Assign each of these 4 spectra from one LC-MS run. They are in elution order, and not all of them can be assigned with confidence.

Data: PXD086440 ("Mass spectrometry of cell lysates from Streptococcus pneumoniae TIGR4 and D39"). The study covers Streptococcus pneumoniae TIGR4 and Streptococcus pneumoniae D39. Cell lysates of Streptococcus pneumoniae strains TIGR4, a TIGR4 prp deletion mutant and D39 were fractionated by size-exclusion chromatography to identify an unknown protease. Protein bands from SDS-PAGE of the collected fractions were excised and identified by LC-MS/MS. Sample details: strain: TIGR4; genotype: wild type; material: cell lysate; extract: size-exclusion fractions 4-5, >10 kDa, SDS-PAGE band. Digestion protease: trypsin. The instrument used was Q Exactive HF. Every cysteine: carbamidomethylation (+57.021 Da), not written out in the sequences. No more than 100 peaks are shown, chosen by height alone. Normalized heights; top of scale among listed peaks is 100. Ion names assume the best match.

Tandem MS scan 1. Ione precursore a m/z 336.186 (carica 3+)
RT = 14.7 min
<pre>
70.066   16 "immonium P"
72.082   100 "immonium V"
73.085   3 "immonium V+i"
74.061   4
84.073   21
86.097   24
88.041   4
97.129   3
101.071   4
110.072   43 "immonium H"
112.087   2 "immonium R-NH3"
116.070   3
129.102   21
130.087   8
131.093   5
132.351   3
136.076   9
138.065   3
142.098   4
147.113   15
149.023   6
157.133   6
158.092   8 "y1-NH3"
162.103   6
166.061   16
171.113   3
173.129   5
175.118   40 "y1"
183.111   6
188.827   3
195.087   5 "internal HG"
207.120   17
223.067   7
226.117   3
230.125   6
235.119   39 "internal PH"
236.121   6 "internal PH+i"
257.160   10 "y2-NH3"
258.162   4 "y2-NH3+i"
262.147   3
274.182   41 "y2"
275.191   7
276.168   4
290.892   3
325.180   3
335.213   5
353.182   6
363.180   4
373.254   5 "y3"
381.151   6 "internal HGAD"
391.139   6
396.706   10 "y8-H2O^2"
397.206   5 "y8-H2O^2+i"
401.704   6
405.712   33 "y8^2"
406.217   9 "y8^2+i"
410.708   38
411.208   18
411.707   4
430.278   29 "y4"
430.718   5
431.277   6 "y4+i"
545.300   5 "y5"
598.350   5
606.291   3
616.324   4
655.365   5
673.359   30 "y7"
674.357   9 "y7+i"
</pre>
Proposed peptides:
#1 VPHGADGVVR [0.99]
Formula: C43H71N15O13 | Matched intensity: 58% | Bonds covered: 7 of 9 | Residues the ladder does not order: V1-P2, G4-A5

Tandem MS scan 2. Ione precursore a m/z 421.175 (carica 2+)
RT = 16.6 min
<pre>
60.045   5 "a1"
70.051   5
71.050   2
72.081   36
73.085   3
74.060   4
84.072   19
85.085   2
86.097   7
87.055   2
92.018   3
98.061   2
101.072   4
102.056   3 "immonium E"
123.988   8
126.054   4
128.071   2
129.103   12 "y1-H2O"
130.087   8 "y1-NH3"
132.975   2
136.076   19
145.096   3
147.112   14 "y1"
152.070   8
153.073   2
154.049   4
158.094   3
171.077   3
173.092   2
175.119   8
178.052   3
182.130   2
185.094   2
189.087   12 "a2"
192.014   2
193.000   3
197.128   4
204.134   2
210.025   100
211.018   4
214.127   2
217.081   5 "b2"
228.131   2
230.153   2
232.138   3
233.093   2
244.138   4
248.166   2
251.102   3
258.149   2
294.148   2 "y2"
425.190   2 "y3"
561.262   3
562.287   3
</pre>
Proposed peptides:
#1 SEAEMM(ox)K [0.80]
#2 SEAEM(ox)MK [0.10]

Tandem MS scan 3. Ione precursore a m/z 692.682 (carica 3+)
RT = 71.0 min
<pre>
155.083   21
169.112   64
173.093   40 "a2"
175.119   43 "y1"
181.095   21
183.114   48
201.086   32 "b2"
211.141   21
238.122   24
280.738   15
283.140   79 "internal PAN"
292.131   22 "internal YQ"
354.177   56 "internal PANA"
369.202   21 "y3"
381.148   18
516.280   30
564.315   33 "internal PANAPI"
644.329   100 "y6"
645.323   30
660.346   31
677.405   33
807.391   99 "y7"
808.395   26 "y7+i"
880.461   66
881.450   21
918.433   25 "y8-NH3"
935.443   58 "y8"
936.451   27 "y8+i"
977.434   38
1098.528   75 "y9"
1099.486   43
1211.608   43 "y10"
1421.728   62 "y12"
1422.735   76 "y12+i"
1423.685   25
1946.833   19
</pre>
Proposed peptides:
#1 EATPANAPILYQYGAFGHR [0.99]
Formula: C95H138N26O27 | Matched intensity: 62% | Bonds covered: 9 of 18 | Residues the ladder does not order: E1-A2, T3-A7, P8-I9, G14-F16, G17-H18

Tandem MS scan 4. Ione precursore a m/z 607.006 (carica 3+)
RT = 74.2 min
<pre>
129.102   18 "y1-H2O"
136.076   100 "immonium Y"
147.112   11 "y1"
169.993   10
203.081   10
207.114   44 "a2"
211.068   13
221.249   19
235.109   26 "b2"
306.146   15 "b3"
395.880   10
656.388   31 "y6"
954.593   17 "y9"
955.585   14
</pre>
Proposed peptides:
#1 YAAMVSELGLKPAVLEK [0.90]
Formula: C83H139N19O24S | Matched intensity: 77% | Bonds covered: 5 of 16 | Residues the ladder does not order: Y1-A2, M4-L8, G9-K11, P12-E16